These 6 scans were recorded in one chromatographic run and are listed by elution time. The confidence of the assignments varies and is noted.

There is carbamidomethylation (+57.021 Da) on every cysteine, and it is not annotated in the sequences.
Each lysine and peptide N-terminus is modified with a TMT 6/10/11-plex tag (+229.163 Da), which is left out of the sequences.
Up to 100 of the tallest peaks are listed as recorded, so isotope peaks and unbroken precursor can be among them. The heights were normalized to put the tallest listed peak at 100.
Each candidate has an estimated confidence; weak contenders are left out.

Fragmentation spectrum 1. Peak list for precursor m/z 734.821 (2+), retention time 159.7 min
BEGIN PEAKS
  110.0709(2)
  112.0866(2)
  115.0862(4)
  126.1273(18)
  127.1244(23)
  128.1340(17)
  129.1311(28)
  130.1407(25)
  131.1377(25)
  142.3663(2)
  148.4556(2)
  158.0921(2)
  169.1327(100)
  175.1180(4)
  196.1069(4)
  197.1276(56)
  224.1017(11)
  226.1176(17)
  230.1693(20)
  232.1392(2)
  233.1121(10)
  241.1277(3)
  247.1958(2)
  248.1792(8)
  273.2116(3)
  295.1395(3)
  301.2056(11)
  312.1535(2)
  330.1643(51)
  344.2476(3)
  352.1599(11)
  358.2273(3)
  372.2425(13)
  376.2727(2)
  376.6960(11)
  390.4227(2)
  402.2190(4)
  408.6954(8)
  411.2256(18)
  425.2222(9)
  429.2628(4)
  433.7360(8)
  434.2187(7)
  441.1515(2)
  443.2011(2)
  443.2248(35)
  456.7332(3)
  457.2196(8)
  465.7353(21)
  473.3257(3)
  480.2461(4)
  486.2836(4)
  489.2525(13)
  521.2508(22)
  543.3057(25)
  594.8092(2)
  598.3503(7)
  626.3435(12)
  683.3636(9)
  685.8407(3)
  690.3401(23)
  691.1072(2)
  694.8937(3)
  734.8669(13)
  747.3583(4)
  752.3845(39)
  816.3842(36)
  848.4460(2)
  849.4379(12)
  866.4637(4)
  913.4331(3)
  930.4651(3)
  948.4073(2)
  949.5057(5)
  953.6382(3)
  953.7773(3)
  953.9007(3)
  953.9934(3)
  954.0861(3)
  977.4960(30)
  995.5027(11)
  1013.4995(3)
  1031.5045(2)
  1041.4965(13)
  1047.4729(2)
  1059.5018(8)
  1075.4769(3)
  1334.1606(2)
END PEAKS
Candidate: AAGGGM(ox)GS(ph)PQPVD (99%)
PTMs: oxidation on M6 and phosphorylation on S8 | Chemical formula: C54[13C]4H95N15[15N]O24PS | Intensity explained: 39%
Peak identities: 126.1273 reporter, 127.1244 reporter, 128.1340 reporter, 129.1311 reporter, 130.1407 reporter, 131.1377 reporter, 230.1693 intact tag, 233.1121 y2+, 273.2116 a1+, 301.2056 b1+, 312.1535 y3-H2O+, 330.1643 y3+, 344.2476 a2+, 372.2425 b2+, 429.2628 b3+, 486.2836 b4+, 543.3057 b5+, 626.3435 b6-CH4SO+, 683.3636 b7-CH4SO+, 690.3401 b6+, 747.3583 b7+, 816.3842 b8-H3PO4+, 913.4331 b9-H3PO4+, 1041.4965 b10-H3PO4+, 1075.4769 b10-CH4SO+

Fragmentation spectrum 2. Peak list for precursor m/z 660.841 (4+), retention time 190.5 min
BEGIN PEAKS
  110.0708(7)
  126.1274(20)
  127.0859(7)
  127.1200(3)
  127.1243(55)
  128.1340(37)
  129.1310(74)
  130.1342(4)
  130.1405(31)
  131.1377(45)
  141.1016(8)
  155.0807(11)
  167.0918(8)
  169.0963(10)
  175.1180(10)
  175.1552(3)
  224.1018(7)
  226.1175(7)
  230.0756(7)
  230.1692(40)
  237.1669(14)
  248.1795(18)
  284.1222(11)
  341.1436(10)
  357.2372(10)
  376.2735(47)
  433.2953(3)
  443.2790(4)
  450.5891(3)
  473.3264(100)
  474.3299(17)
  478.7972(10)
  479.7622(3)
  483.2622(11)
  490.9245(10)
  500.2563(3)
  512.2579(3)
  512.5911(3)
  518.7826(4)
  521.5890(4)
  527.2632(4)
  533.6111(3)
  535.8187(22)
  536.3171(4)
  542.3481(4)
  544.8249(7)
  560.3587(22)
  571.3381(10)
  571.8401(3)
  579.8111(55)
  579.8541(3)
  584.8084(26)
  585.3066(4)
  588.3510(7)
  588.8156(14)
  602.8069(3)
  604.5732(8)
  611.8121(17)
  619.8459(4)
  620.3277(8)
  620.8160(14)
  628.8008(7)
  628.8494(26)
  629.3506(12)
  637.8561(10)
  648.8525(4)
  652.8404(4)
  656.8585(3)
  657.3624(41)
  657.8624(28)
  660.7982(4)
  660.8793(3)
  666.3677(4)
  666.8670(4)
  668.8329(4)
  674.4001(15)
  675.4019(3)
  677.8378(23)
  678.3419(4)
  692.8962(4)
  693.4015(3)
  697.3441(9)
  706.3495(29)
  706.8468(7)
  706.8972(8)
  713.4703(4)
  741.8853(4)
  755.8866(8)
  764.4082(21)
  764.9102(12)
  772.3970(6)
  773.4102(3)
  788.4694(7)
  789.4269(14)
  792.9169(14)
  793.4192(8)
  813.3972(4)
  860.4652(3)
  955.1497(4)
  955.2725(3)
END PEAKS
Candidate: KGS(ph)ATANADGVDGPADNSPK with an M+1 precursor (98%)
PTMs: phosphorylation on S3 | Chemical formula: C99[13C]12H183N27[15N]3O41P | Intensity explained: 79% | From protein: Ion transport domain-containing protein (CHLRE_02g112200v5, A0A2K3E314) | Taxon: Chlamydomonas reinhardtii
Peak identities: 126.1274 reporter, 127.0859 internal GP-CO, 127.1200 reporter, 127.1243 reporter, 128.1340 reporter, 129.1310 reporter, 130.1342 reporter, 130.1405 reporter, 131.1377 reporter, 141.1016 internal PA-CO, 155.0807 internal GP, 169.0963 internal PA, 226.1175 internal GPA, 230.0756 internal DN, 230.1692 intact tag, 237.1669 y2++, 284.1222 internal PAD, 341.1436 internal DGPA, 357.2372 b3-H3PO4++, 376.2735 y1+, 443.2790 b5-H3PO4++, 473.3264 y2+, 474.3299 y2+ isotope, 478.7972 b6-H3PO4++, 483.2622 b5-H2O++, 518.7826 b6-H2O++, 535.8187 b7-H3PO4++, 536.3171 b7-H3PO4++ isotope, 542.3481 y3-H2O+, 560.3587 y3+, 571.3381 b8-H3PO4++, 571.8401 b8-H3PO4++ isotope, 584.8084 b7++, 585.3066 b7++ isotope, 611.8121 b8-NH3++, 620.3277 b8++, 628.8494 b9-H3PO4++, 629.3506 b9-H3PO4++ isotope, 657.3624 b10-H3PO4++, 657.8624 b10-H3PO4++ isotope, 668.8329 b9-H2O++, 674.4001 y4+, 675.4019 y4+ isotope, 677.8378 b9++, 678.3419 b9++ isotope, 697.3441 b10-H2O++, 706.3495 b10++, 706.8468 b10++ isotope, 706.8972 b11-H3PO4++, 713.4703 b3-H3PO4+, 755.8866 b11++, 764.4082 b12-H3PO4++, 764.9102 b12-H3PO4++ isotope, 772.3970 y5-NH3+, 789.4269 y5+, 792.9169 b13-H3PO4++, 793.4192 b13-H3PO4++ isotope, 813.3972 b12++, 860.4652 y6+

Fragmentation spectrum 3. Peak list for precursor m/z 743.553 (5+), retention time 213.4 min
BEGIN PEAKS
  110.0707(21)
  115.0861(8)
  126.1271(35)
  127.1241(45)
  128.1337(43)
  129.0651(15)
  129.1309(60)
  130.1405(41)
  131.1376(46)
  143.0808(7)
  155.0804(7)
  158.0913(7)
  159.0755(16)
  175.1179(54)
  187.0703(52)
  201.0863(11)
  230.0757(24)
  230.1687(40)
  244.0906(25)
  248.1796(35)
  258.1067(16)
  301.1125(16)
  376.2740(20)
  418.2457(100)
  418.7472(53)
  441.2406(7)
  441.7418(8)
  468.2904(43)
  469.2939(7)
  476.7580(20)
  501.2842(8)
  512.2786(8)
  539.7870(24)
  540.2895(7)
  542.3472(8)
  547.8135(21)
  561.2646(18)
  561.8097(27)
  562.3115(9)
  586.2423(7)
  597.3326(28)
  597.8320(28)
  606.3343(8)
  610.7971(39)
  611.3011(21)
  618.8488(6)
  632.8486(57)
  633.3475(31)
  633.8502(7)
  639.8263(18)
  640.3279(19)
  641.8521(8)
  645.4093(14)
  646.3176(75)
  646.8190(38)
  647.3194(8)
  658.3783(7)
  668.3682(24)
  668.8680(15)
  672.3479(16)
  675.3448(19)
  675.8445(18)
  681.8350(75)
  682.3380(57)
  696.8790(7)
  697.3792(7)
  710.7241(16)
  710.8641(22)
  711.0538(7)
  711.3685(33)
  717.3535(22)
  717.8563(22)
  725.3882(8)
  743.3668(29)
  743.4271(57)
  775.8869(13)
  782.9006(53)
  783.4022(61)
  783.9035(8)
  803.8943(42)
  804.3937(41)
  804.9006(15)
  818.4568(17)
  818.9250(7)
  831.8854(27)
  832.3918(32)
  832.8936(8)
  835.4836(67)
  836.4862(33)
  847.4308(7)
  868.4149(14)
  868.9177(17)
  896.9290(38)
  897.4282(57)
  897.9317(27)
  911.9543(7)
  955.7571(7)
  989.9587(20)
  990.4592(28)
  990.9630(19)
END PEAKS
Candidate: QGSRPGS(ph)AAVAAAGGDAGEGEGEAAAEGADPNRPPVR with an M+2 precursor (90%); or QGS(ph)RPGSAAVAAAGGDAGEGEGEAAAEGADPNRPPVR with an M+2 precursor (5%)
Localization is not certain.
PTMs: phosphorylation on S7 | Chemical formula: C145[13C]4H241N49[15N]O59P | Intensity explained: 87% | From protein: WW domain-containing protein (CHLRE_06g278234v5, A0A2K3DP80) | Taxon: Chlamydomonas reinhardtii
Peak identities, assuming the first: 115.0861 internal AA-CO, 126.1271 reporter, 127.1241 reporter, 128.1337 reporter, 129.0651 internal AG, 129.1309 reporter, 130.1405 reporter, 131.1376 reporter, 143.0808 internal AA, 155.0804 internal PG, 158.0913 y1-NH3+, 159.0755 internal DA-CO, 175.1179 y1+, 187.0703 internal DA, 201.0863 internal EA, 230.0757 internal GGD, 230.1687 intact tag, 244.0906 internal GDA, 258.1067 internal AGE, 301.1125 internal AGGD, 418.2457 y7++, 418.7472 y7++ isotope, 441.2406 b7-H3PO4++, 441.7418 b7-H3PO4++ isotope, 468.2904 y4+, 469.2939 y4+ isotope, 476.7580 b8-H3PO4++, 512.2786 b9-H3PO4++, 539.7870 y10++, 540.2895 y10++ isotope, 561.2646 b9++, 561.8097 b10-H3PO4++, 562.3115 b10-H3PO4++ isotope, 597.3326 b11-H3PO4++, 597.8320 b11-H3PO4++ isotope, 610.7971 b10++, 611.3011 b10++ isotope, 632.8486 b12-H3PO4++, 633.3475 b12-H3PO4++ isotope, 633.8502 b12-H3PO4++ 2nd isotope, 639.8263 y12++, 640.3279 y12++ isotope, 646.3176 b11++, 646.8190 b11++ isotope, 647.3194 b11++ 2nd isotope, 658.3783 b4+, 668.3682 b13-H3PO4++, 668.8680 b13-H3PO4++ isotope, 675.3448 y13++, 675.8445 y13++ isotope, 681.8350 b12++, 682.3380 b12++ isotope, 696.8790 b14-H3PO4++, 697.3792 b14-H3PO4++ isotope, 710.8641 y14++, 711.3685 y14++ isotope, 717.3535 b13++, 717.8563 b13++ isotope, 725.3882 b15-H3PO4++, 782.9006 b16-H3PO4++, 783.4022 b16-H3PO4++ isotope, 783.9035 b16-H3PO4++ 2nd isotope, 803.8943 y16++, 804.3937 y16++ isotope, 804.9006 y16++ 2nd isotope, 818.4568 y7-NH3+, 831.8854 b16++, 832.3918 b16++ isotope, 832.8936 b16++ 2nd isotope, 835.4836 y7+, 836.4862 y7+ isotope, 868.4149 y17++, 868.9177 y17++ isotope, 896.9290 y18++, 897.4282 y18++ isotope, 897.9317 y18++ 2nd isotope, 989.9587 y20++, 990.4592 y20++ isotope, 990.9630 y20++ 2nd isotope

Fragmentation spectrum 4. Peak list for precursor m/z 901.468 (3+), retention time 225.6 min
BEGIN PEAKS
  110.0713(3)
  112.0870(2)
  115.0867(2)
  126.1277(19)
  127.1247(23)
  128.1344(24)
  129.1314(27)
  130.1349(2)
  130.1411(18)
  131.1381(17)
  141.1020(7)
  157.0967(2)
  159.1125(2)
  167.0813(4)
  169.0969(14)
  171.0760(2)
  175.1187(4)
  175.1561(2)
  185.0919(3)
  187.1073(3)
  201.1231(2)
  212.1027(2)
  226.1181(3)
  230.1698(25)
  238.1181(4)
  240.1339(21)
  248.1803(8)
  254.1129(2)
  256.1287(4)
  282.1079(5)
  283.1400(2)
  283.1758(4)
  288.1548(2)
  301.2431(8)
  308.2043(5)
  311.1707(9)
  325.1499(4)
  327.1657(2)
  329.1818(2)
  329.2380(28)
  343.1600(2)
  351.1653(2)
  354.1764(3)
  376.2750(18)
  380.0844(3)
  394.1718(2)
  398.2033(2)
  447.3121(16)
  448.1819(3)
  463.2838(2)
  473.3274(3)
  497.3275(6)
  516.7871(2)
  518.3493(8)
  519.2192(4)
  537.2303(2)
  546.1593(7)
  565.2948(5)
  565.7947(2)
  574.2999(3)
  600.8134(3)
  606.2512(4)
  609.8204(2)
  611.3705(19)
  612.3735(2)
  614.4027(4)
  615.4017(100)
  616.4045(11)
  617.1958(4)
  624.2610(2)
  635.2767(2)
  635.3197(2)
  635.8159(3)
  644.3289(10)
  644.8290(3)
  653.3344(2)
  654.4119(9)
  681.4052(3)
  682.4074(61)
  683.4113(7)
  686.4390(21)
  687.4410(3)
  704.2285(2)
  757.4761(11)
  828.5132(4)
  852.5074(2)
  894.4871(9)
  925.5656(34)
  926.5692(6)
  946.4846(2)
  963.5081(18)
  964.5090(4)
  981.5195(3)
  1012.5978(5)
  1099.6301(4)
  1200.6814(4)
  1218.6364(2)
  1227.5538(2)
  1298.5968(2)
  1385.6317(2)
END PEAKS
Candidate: VPANAPDS(ph)PSASVTSSPAAAPAAK (70%); or VPANAPDSPS(ph)ASVTSSPAAAPAAK (25%)
Localization is not certain.
From protein: SAM domain-containing protein (CHLRE_01g004550v5, A0A2K3E531) | Taxon: Chlamydomonas reinhardtii
Peak identities, assuming the first: 126.1277 reporter, 127.1247 reporter, 128.1344 reporter, 129.1314 reporter, 130.1349 reporter, 130.1411 reporter, 131.1381 reporter, 141.1020 internal PA-CO, 157.0967 internal PS-CO, 159.1125 internal SV-CO, 167.0813 internal PS-H2O, 169.0969 internal PA, 185.0919 internal PS, 187.1073 internal SV, 201.1231 internal VT, 230.1698 intact tag, 238.1181 internal PSA-H2O, 240.1339 internal PAA, 256.1287 internal PSA, 283.1400 internal PAN, 288.1548 internal SVT, 301.2431 a1+, 308.2043 y4++, 311.1707 internal PAAA, 327.1657 internal SPAA, 329.2380 b1+, 343.1600 internal PSAS, 354.1764 internal PANA, 376.2750 y1+, 380.0844 internal PDS(ph), 447.3121 y2+, 463.2838 y8++, 497.3275 b3+, 518.3493 y3+, 611.3705 b4+, 612.3735 b4+ isotope, 615.4017 y4+, 616.4045 y4+ isotope, 654.4119 a5+, 682.4074 b5+, 683.4113 b5+ isotope, 686.4390 y5+, 687.4410 y5+ isotope, 757.4761 y6+, 828.5132 y7+, 894.4871 b7+, 925.5656 y8+, 926.5692 y8+ isotope, 963.5081 b8-H3PO4+, 964.5090 b8-H3PO4+ isotope, 1012.5978 y9+, 1099.6301 y10+, 1200.6814 y11+, 1218.6364 b11-H3PO4+, 1227.5538 b10-H2O+, 1298.5968 b11-H2O+, 1385.6317 b12-H2O+

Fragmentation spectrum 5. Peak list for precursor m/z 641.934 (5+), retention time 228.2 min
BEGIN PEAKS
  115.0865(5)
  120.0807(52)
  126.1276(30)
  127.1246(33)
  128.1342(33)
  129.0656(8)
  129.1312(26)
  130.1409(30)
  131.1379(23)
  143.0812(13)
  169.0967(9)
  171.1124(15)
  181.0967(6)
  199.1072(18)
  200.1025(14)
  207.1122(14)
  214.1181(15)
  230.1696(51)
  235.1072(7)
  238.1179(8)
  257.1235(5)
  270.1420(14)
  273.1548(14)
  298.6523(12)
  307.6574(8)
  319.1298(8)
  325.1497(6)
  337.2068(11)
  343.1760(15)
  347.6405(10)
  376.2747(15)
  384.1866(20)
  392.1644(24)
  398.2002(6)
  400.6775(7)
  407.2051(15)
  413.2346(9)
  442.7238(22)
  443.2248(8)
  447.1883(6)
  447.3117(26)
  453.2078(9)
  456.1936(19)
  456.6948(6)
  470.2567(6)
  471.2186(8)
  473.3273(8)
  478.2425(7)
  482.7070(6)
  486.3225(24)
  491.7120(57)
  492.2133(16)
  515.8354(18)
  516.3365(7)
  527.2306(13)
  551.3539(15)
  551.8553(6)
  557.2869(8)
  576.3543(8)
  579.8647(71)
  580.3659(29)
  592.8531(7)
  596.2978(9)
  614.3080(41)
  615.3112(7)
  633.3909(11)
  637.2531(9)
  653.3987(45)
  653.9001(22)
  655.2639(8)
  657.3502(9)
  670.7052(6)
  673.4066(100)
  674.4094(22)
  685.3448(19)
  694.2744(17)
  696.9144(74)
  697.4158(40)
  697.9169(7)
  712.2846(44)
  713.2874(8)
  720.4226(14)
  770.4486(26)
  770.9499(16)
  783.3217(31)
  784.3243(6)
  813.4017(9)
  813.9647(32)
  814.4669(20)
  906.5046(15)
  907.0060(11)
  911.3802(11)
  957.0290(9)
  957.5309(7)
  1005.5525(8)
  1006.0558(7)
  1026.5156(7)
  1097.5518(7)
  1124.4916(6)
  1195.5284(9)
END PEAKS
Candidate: GGS(ph)GSGAQAAAAPTGQSFSFGAKPEAK with an M+1 precursor (99%)
PTMs: phosphorylation on S3 | Chemical formula: C128[13C]12H222N34[15N]3O46P | Intensity explained: 80% | From protein: Uncharacterized protein (CHLRE_12g484900v5, A0A2K3D1R4) | Taxon: Chlamydomonas reinhardtii
Peak identities: 115.0865 internal AA-CO, 120.0807 F immonium, 126.1276 reporter, 127.1246 reporter, 128.1342 reporter, 129.0656 internal GA, 129.1312 reporter, 130.1409 reporter, 131.1379 reporter, 143.0812 internal AA, 169.0967 internal AP, 171.1124 internal PT-CO, 181.0967 internal PT-H2O, 199.1072 internal PT, 200.1025 internal AQ, 207.1122 internal SF-CO, 214.1181 internal AAA, 230.1696 intact tag, 235.1072 internal SF, 257.1235 internal GAQ, 270.1420 internal APT, 337.2068 y4++, 376.2747 y1+, 384.1866 internal PTGQ, 413.2346 b3-H3PO4+, 447.3117 y2+, 470.2567 b4-H3PO4+, 471.2186 internal PTGQS, 486.3225 internal GAK, 515.8354 y5++, 516.3365 y5++ isotope, 551.3539 y6++, 551.8553 y6++ isotope, 557.2869 b5-H3PO4+, 576.3543 y3+, 579.8647 y7++, 580.3659 y7++ isotope, 614.3080 b6-H3PO4+, 615.3112 b6-H3PO4+ isotope, 633.3909 internal FGAK, 637.2531 b5-H2O+, 653.3987 y8++, 653.9001 y8++ isotope, 655.2639 b5+, 670.7052 y15+++, 673.4066 y4+, 674.4094 y4+ isotope, 685.3448 b7-H3PO4+, 694.2744 b6-H2O+, 696.9144 y9++, 697.4158 y9++ isotope, 697.9169 y9++ 2nd isotope, 712.2846 b6+, 713.2874 b6+ isotope, 770.4486 y10++, 770.9499 y10++ isotope, 783.3217 b7+, 784.3243 b7+ isotope, 813.4017 b8-H3PO4+, 813.9647 y11++, 814.4669 y11++ isotope, 906.5046 y13++, 907.0060 y13++ isotope, 911.3802 b8+, 957.0290 y14++, 957.5309 y14++ isotope, 1005.5525 y15++, 1006.0558 y15++ isotope, 1026.5156 b11-H3PO4+, 1097.5518 b12-H3PO4+, 1124.4916 b11+, 1195.5284 b12+

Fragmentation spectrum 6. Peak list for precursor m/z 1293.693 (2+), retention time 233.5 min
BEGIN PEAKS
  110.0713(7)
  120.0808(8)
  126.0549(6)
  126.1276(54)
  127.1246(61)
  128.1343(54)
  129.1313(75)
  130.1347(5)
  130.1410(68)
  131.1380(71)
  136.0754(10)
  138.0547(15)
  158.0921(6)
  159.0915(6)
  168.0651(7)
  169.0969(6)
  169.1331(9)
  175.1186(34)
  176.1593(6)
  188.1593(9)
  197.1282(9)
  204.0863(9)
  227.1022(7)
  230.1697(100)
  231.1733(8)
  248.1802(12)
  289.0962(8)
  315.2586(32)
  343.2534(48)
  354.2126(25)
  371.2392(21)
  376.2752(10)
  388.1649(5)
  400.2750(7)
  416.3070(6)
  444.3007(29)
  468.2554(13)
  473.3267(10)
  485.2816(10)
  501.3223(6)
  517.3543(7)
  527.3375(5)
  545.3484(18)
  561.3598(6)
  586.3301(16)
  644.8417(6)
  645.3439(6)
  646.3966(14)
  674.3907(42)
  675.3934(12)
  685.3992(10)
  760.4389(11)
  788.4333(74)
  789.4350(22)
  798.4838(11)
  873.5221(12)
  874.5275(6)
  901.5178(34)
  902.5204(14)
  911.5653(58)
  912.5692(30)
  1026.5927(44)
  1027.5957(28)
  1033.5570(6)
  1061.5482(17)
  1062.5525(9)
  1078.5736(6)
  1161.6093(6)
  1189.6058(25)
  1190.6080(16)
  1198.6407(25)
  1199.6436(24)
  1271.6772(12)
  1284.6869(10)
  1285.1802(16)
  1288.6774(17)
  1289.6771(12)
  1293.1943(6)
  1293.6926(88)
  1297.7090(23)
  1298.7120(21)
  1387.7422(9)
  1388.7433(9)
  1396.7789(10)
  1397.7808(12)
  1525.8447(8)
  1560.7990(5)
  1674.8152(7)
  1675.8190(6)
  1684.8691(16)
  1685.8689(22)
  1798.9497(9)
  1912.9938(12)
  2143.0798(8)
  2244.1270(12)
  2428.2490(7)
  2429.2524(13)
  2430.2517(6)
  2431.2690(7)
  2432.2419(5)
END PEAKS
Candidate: LTTENICQVVGDDILVTNPVR with an M+1 precursor (99%)
PTMs: only the fixed ones | Chemical formula: C108[13C]4H190N29[15N]O37S | Intensity explained: 86%
Peak identities: 126.1276 reporter, 127.1246 reporter, 128.1343 reporter, 129.1313 reporter, 130.1347 reporter, 130.1410 reporter, 131.1380 reporter, 158.0921 y1-NH3+, 169.1331 internal PV-CO, 175.1186 y1+, 197.1282 internal PV, 230.1697 intact tag, 231.1733 intact tag isotope, 289.0962 internal CQ, 315.2586 a1+, 343.2534 b1+, 354.2126 y3-NH3+, 371.2392 y3+, 388.1649 internal NIC, 416.3070 a2+, 444.3007 b2+, 468.2554 y4-NH3+, 485.2816 y4+, 517.3543 a3+, 527.3375 b3-H2O+, 545.3484 b3+, 586.3301 y5+, 646.3966 a4+, 674.3907 b4+, 675.3934 b4+ isotope, 685.3992 y6+, 760.4389 a5+, 788.4333 b5+, 789.4350 b5+ isotope, 798.4838 y7+, 873.5221 a6+, 874.5275 a6+ isotope, 901.5178 b6+, 902.5204 b6+ isotope, 911.5653 y8+, 912.5692 y8+ isotope, 1026.5927 y9+, 1027.5957 y9+ isotope, 1033.5570 a7+, 1061.5482 b7+, 1062.5525 b7+ isotope, 1161.6093 a8+, 1189.6058 b8+, 1190.6080 b8+ isotope, 1198.6407 y11+, 1199.6436 y11+ isotope, 1284.6869 precursor-NH3++, 1285.1802 precursor-NH3++ isotope, 1288.6774 b9+, 1289.6771 b9+ isotope, 1293.1943 precursor++, 1293.6926 precursor++ isotope, 1297.7090 y12+, 1298.7120 y12+ isotope, 1387.7422 b10+, 1388.7433 b10+ isotope, 1396.7789 y13+, 1397.7808 y13+ isotope, 1674.8152 b13+, 1675.8190 b13+ isotope, 1684.8691 y15+, 1685.8689 y15+ isotope

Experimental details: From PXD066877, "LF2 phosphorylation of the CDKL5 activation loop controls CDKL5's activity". Species of origin: Chlamydomonas reinhardtii. Sample conditions: method: TMT 6-plex, Q Exactive Plus. Peptides were produced with trypsin as the protease. The data were collected using HCD fragmentation.